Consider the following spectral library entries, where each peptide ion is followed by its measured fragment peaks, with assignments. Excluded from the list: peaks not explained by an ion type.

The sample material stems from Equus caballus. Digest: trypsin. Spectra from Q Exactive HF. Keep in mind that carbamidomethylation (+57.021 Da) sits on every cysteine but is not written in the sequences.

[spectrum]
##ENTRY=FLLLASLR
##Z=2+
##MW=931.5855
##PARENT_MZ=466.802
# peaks
'672.441' '100' "y6"
'559.359' '21' "y5"
'446.273' '58' "y4"
'261.160' '54' "b2"
'233.165' '76' "a2"
'227.176' '11' "internal LL"
'175.119' '18' "y1"
Match probability: 99%

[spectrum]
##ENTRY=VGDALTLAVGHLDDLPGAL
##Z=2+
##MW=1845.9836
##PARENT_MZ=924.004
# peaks
'1490.795' '17' "b15"
'1462.793' '4' "a15"
'1377.704' '31' "b14"
'1262.662' '8' "b13"
'1147.650' '6' "b12"
'1034.559' '8' "b11"
'741.413' '9' "b8"
'723.405' '5' "b8-H2O"
'539.283' '12' "b6-H2O"
'481.204' '10' "internal HLDD"
'470.297' '7' "y5"
'456.245' '6' "b5"
'428.251' '9' "a5"
'365.193' '4' "internal AVGH"
'357.214' '100' "y4"
'357.177' '20' "internal GDAL"
'343.162' '13' "b4"
'339.204' '12' "y4-H2O"
'315.167' '8' "a4"
'294.157' '4' "internal VGH"
'272.125' '27' "b3"
'268.166' '7' "internal LPG"
'260.161' '11' "y3"
'244.129' '8' "a3"
'244.093' '37' "internal GDA"
'226.119' '78' "internal PGA"
'203.139' '16' "y2"
'185.129' '4' "y2-H2O"
'157.097' '4' "b2"
'132.102' '15' "y1"
Match probability: 99%